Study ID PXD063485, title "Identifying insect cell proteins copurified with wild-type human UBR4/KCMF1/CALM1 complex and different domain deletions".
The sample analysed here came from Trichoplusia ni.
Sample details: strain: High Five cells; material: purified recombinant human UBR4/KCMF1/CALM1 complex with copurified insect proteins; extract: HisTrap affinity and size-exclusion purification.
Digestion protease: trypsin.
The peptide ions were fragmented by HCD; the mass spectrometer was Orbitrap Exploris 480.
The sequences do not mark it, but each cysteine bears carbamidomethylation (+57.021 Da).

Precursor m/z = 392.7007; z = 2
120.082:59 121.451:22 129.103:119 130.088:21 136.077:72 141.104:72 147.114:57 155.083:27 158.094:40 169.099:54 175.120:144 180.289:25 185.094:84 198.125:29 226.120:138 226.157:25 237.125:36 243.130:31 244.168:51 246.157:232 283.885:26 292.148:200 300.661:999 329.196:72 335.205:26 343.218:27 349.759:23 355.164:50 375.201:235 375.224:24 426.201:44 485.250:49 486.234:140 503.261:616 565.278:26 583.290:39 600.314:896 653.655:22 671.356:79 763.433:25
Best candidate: (ac)-AAPQEAR
Confidence: 0.99
Modified residues: acetylation on the N-terminus; Molecular formula: C32H53N11O12; Calculated monoisotopic mass: 783.3875 Da; Mass error: -0.9 ppm; Bonds covered: 6 of 6; Protein: Small ribosomal subunit protein uS9 (LOC113500369, A0A7E5W8E1); Position in protein: 2-8; Neutral mass: 783.387 Da; Order not fixed by the main ion series: none
Matched peaks: 175.120: y1 | 246.157: y2 | 375.201: y3 | 503.261: y4 | 600.314: y5 | 300.661: y5^2 | 671.356: y6 | 185.094: b2 | 158.094: y1-NH3 | 485.250: y4-H2O | 486.234: y4-NH3 | 243.130: y4-H2O^2 | 583.290: y5-NH3 | 292.148: y5-NH3^2 | 141.104: internal AP-CO | 169.099: internal AP | 198.125: internal PQ-CO | 226.120: internal PQ | 355.164: internal PQE | 426.201: internal APQE